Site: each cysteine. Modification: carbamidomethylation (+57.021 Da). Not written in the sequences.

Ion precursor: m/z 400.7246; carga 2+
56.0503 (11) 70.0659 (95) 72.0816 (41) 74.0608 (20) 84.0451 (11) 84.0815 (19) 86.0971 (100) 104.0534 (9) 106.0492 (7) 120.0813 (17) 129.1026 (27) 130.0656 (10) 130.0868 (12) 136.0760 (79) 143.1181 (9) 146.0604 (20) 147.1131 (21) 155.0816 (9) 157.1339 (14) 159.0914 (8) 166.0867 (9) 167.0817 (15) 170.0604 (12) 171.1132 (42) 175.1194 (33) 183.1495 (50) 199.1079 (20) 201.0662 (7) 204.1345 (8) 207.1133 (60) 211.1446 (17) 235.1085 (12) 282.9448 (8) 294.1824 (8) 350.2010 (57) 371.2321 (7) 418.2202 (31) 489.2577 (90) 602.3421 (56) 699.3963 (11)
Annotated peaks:
mz,ion
175.1194,y1 +R
418.2202,y3 +GW
489.2577,y4 +A
602.3421,y5 +L
699.3963,y6 +P
350.2010,y6(2+)
199.1079,b2 +TP
294.1824,b3-18
74.0608,a1
171.1132,a2
183.1495,int(PL-28)
211.1446,int(PL)
70.0659,Imm-P
86.0971,Imm-L/I
159.0914,Imm-W
Peptide matches:
- TPLAGWR: 0.99
Modified residues: none
Formula: C37H57N11O9
Bond coverage: 5 of 6
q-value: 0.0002
From protein: Putative lipoprotein (PBR_1426, D8DVY9)
Position in protein: 291-297
Residues the ladder does not order: G5-W6

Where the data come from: Taxonomy: Segatella baroniae B14. Recorded for this sample: strain: B14; material: cells; medium: M2-B. Digestion of the proteins employed trypsin. Instrument: Q Exactive HF; fragmentation: HCD.